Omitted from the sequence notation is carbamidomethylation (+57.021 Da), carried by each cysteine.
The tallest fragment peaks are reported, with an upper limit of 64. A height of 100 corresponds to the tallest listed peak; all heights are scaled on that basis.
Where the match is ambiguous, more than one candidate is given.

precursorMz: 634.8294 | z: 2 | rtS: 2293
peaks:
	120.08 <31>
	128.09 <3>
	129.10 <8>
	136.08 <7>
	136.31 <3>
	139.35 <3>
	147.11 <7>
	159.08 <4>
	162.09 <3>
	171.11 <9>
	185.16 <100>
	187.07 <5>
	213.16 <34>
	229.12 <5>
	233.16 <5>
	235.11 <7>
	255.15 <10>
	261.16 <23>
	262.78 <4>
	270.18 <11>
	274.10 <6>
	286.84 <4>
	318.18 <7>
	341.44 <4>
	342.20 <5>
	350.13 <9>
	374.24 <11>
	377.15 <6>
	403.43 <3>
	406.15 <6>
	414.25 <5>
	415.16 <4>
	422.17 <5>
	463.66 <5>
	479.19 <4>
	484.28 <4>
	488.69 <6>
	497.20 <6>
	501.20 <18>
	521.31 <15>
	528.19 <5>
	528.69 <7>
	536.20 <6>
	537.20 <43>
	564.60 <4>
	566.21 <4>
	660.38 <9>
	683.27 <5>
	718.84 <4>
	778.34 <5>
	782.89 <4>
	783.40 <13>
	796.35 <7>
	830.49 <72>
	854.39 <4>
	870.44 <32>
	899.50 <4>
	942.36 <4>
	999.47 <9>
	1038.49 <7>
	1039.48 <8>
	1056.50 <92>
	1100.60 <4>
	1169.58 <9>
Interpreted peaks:
immonium F	120.08
y1-H2O+	129.10
y1+	147.11
int(GE-CO)	159.08
int(LG)	171.11
a2+	185.16
int(GE)	187.07
b2+	213.16
int(SF)	235.11
y2+	261.16
b3+	270.18
int(GES)	274.10
int(SFD)	350.13
y3+	374.24
int(SFDF)	497.20
y4+	521.31
y6+	783.40
y7+	870.44
y8+	999.47
y9-H2O+	1038.49
y9-NH3+	1039.48
y9+	1056.50
y10+	1169.58
Proposed sequence: VLGESFDFINK
Assignment confidence: 99%
Chemical formula: C59H89N13O18
Error: -0.5 ppm
Matched intensity: 59%
Bonds covered: 9 of 10
Protein match: Endonuclease/exonuclease/phosphatase (Fjoh_0074, A5FNW0)
Species: Flavobacterium johnsoniae
Observed mass: 1267.644 Da
Order not fixed by the main ion series: F6-D7

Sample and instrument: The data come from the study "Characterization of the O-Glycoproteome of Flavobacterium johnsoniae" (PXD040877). The sample is from Flavobacterium johnsoniae UW101. Sample details: strain: UW101; extract: SDS-PAGE gel bands, trypsin digest. Digestion: trypsin. The data come from Orbitrap Fusion Lumos.